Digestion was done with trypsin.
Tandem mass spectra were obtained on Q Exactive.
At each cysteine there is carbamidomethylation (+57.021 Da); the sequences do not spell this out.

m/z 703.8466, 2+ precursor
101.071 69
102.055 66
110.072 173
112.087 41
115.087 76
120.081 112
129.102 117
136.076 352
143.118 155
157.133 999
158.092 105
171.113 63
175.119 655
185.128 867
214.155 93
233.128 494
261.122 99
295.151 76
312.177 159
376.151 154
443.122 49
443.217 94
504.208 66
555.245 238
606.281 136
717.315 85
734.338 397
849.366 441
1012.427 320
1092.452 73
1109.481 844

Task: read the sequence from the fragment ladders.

Precursor neutral mass is 1405.679 Da (m/z 703.8466, charge state 2+).

Take water plus a proton (19.018) as the start and read the y series from the C-terminus:
y1 175.119: +156.101 = R
y2 312.177: +137.058 = H
y3 443.217: +131.040 = M
y4 606.281: +163.064 = Y
y5 734.338: +128.057 = Q
y6 849.366: +115.028 = D
y7 1012.427: +163.061 = Y
y8 1109.481: +97.054 = P
Remainder from the last y ion to MH+: 297.20 = residues left unassigned

From these steps alone: {297.20}PYDQYMHR.

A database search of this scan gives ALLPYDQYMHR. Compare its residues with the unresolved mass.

297.20 Da is ALL, whose residues add up to 297.205.
Peptide mass: 1405.681 Da (calculated).

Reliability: 0.99
Peak annotations: 101.07 Q immonium | 110.07 H immonium | 112.09 R-17 immonium | 136.08 Y immonium | 157.13 a2 | 158.09 y1-17 | 175.12 y1 | 185.13 b2 | 233.13 internal-PY-28 | 261.12 internal-PY | 295.15 y2-17 | 312.18 y2 | 376.15 internal-PYD | 443.22 y3 | 504.21 internal-PYDQ | 555.25 y8(2+) | 606.28 y4 | 717.32 y5-17 | 734.34 y5 | 849.37 y6 | 1012.43 y7 | 1092.45 y8-17 | 1109.48 y8